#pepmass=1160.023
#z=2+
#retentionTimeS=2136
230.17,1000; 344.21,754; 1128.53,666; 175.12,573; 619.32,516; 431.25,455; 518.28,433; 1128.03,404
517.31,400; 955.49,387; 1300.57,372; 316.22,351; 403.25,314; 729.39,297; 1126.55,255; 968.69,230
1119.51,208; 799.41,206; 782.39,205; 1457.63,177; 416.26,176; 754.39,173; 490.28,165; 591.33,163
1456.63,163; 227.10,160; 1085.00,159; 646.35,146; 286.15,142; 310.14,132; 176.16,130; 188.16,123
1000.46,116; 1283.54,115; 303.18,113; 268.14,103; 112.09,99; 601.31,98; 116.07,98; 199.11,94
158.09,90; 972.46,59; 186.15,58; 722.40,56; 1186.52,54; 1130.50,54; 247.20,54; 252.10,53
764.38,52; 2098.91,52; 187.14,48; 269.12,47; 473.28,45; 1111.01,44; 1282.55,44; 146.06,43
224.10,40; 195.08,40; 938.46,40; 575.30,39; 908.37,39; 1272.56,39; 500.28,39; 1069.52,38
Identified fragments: 112.09 (imm. R-NH3), 158.09 (y1-NH3), 175.12 (y1), 199.11 (int PE-CO), 227.10 (int PE), 230.17 (whole tag), 269.12 (int GNP), 286.15 (y2-NH3), 303.18 (y2), 316.22 (a1), 344.21 (b1), 403.25 (a2), 416.26 (y3), 431.25 (b2), 490.28 (a3), 500.28 (y4-NH3), 517.31 (y4), 518.28 (b3), 591.33 (a4), 601.31 (b4-H2O), 619.32 (b4), 646.35 (y5), 729.39 (y6-CH4SO), 754.39 (a5), 764.38 (b5-H2O), 782.39 (b5), 955.49 (y8-CH4SO), 972.46 (a6), 1000.46 (b6), 1126.55 (y10-CH4SO), 1128.03 (p-CH4SO++), 1128.53 (p-CH4SO++ iso1), 1186.52 (b8), 1282.55 (b9-H2O), 1283.54 (b9-NH3), 1300.57 (b9)
Best candidate: (+229.16)-NSSTYW(+31.99)EGNPEM(+15.99)ETLQR
Posterior probability: 75%
Competing matches: (+229.16)-NSSTYW(+31.99)EGNP(+15.99)EMETLQR, 15%
Positional isomers that this scan does not fully resolve.
Taxon: Mus musculus

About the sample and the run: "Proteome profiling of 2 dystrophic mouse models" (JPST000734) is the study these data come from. The sample originates from Mus musculus. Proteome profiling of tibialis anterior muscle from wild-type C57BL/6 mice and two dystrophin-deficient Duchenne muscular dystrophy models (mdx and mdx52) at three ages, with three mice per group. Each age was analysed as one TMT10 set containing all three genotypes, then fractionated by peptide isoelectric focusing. Sample conditions: strain: C57BL/6 background; material: tibialis anterior muscle; health: mixed: healthy and Duchenne muscular dystrophy models; time: 80 weeks of age; multiplexed genotypes: wild type, mdx, mdx52 (3 mice each); fraction: IEF fraction 35. Proteins were cut into peptides with trypsin. Note that the data were acquired on Q Exactive with HCD fragmentation.